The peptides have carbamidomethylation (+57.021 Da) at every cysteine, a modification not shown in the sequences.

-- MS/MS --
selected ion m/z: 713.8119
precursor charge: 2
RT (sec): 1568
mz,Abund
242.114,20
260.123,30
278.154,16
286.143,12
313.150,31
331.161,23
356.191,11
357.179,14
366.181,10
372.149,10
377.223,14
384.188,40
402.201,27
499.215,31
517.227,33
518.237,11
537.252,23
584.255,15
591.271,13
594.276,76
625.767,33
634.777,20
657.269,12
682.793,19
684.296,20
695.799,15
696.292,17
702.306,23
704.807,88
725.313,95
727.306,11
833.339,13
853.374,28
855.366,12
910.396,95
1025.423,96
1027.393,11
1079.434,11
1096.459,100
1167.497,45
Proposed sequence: TGTAADGQMGCVMK - 99%
Modified residues: only the fixed ones | Molecular formula: C55H95N17O21S3 | Intensity explained: 86% | Bond coverage: 11 of 13 | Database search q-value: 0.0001 | Order not fixed by the main ion series: T1-G2, M13-K14
Explained peaks: [(1096.459, "y10"), (1025.423, "y9"), (725.313, "y6"), (910.396, "y8"), (704.807, "parent-18(2+)"), (594.276, "y5"), (1167.497, "y11"), (384.188, "b5-18"), (517.227, "b6"), (625.767, "y12-18(2+)"), (313.150, "b4-18"), (499.215, "b6-18"), (260.123, "b3"), (853.374, "y7"), (402.201, "b5"), (331.161, "b4"), (537.252, "y4"), (702.306, "b8"), (242.114, "b3-18"), (684.296, "b8-18"), (634.777, "y12(2+)"), (278.154, "y2"), (584.255, "y11(2+)"), (377.223, "y3"), (833.339, "b9"), (1079.434, "y10-17"), (372.149, "ADGQ internal")]

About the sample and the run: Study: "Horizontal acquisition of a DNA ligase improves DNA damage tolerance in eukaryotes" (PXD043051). Sample organism: Adineta vaga. Proteins were digested with trypsin. Note that the instrument was timsTOF Pro.